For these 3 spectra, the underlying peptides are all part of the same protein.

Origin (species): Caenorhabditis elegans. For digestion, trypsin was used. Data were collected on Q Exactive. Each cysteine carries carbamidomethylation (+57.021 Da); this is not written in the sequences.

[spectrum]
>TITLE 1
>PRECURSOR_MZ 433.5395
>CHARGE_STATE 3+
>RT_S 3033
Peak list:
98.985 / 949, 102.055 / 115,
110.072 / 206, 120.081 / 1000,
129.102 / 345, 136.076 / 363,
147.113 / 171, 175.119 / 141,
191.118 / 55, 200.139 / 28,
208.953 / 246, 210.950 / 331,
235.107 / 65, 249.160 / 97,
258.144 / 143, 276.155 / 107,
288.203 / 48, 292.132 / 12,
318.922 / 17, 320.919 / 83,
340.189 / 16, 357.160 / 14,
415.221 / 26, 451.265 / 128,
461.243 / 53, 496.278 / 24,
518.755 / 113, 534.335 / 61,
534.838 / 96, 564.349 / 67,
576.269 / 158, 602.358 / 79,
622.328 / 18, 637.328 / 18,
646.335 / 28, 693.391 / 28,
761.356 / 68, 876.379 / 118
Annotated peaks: 147.113 y1 +K, 276.155 y2 +E, 461.243 y8²⁺, 518.755 y9²⁺ +D, 576.269 y10²⁺ +D, 761.356 b7, 129.102 y1-H2O, 258.144 y2-H2O, 235.107 a2, 102.055 imm E, 120.081 imm F
Best hit: FDDGRVAFDEK
Estimated confidence: 99%
Competing matches: nothing close

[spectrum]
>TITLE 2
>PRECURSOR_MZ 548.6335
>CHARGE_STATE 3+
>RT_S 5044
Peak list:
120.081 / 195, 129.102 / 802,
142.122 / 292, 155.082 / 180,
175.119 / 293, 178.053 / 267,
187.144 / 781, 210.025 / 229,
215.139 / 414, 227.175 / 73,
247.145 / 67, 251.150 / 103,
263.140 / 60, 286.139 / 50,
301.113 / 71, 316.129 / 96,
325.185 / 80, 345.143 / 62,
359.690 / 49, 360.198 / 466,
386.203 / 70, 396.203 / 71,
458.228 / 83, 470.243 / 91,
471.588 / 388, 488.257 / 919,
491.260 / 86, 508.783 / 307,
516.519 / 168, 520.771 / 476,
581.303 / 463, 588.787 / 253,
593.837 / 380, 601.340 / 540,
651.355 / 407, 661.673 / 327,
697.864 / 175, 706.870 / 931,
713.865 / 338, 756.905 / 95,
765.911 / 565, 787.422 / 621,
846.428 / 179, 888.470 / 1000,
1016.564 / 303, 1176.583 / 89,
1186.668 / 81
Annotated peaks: 175.119 y1 +R, 360.198 y3 +AN, 488.257 y4 +Q, 601.340 y5 +I, 787.422 y6 +W, 888.470 y7 +T, 1016.564 y8 +K, 508.783 y8²⁺, 1186.668 y10 +GL, 593.837 y10²⁺, 651.355 y11²⁺ +D, 765.911 y13²⁺ +TQ, 215.139 b2 +LT, 458.228 b4 +QD, 706.870 y12-NH3²⁺, 756.905 y13-H2O²⁺, 325.185 b3-H2O, 187.144 a2, 286.139 internal-DGL, 301.113 internal-QDG, 345.143 internal-TQD
Best hit: LTQDGLKTWIQANR
Estimated confidence: 99%
Competing matches: nothing close

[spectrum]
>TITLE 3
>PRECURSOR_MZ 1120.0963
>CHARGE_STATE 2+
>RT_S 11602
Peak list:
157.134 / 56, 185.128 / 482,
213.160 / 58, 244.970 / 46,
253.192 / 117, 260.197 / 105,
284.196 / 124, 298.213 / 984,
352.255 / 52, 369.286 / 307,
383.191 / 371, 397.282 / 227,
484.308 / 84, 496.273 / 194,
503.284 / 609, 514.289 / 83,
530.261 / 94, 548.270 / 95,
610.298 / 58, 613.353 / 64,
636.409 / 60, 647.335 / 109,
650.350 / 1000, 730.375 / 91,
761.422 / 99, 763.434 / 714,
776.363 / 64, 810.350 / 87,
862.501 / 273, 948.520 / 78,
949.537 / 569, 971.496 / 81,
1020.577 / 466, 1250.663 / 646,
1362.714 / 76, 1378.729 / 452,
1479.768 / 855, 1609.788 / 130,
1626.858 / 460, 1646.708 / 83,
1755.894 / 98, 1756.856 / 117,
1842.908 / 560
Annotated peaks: 260.197 y2 +IK, 503.284 y5 +GGE, 650.350 y6 +F, 763.434 y7 +I, 862.501 y8 +V, 949.537 y9 +S, 1020.577 y10 +A, 1250.663 y12 +ET, 1378.729 y13 +Q, 1479.768 y14 +T, 1626.858 y15 +F, 1755.894 y16 +E, 1842.908 y17 +S, 971.496 y18²⁺ +V, 185.128 b2 +LA, 298.213 b3 +L, 397.282 b4 +V, 484.308 b5 +S, 613.353 b6 +E, 157.134 a2, 369.286 a4, 213.160 internal-LV, 284.196 internal-ALV
Best hit: LALVSEFTQETASVIFGGEIK
Estimated confidence: 99%
Competing matches: nothing close

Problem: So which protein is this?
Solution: Protein disulfide-isomerase 2 (pdi-2, Q17770).

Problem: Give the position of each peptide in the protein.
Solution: FDDGRVAFDEK (205-215), LTQDGLKTWIQANR (216-229), LALVSEFTQETASVIFGGEIK (230-250).

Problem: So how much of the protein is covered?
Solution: Covered residues: 46/493 (9%).